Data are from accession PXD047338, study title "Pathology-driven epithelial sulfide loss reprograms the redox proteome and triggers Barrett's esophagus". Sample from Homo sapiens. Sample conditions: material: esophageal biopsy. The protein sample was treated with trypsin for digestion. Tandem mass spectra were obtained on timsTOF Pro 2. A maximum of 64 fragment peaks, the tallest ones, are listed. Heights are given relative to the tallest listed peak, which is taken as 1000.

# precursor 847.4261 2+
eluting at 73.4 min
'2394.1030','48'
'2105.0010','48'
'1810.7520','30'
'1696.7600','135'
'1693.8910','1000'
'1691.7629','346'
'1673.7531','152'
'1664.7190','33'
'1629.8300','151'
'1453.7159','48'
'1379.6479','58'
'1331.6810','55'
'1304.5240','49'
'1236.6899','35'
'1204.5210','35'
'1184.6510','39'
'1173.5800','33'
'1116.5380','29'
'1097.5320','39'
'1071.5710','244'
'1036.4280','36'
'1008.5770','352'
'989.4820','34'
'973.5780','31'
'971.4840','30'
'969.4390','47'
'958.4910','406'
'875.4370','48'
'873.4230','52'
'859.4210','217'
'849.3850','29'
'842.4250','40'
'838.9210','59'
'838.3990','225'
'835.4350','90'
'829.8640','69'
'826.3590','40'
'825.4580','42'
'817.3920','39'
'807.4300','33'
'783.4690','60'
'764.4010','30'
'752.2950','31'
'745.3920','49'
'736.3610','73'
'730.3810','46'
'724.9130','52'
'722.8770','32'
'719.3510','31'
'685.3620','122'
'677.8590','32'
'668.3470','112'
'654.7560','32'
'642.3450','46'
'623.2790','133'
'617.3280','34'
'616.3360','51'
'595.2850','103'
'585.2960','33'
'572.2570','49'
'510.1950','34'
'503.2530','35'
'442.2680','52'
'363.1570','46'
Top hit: FSQM[+15.9949]LIVNEELQAR (prob. 98%)
Precursor mass error: -7.6 ppm; Matched intensity: 29%; Bonds covered: 8 of 13; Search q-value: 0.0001; From protein: Epidermal growth factor receptor kinase substrate 8-like protein 1 (EPS8L1, Q8TE68); Position in protein: 595-608; Organism: Homo sapiens; Neutral mass: 1692.838 Da
Assignments:
* 363.1570 = b3
* 510.1950 = b4
* 595.2850 = a5
* 616.3360 = y5
* 623.2790 = b5
* 719.3510 = b6-NH3
* 730.3810 = y12++
* 736.3610 = b6
* 745.3920 = y6
* 835.4350 = b7
* 838.9210 = parent-NH3++
* 859.4210 = y7
* 958.4910 = y8
* 1071.5710 = y9
* 1184.6510 = y10
* 1331.6810 = y11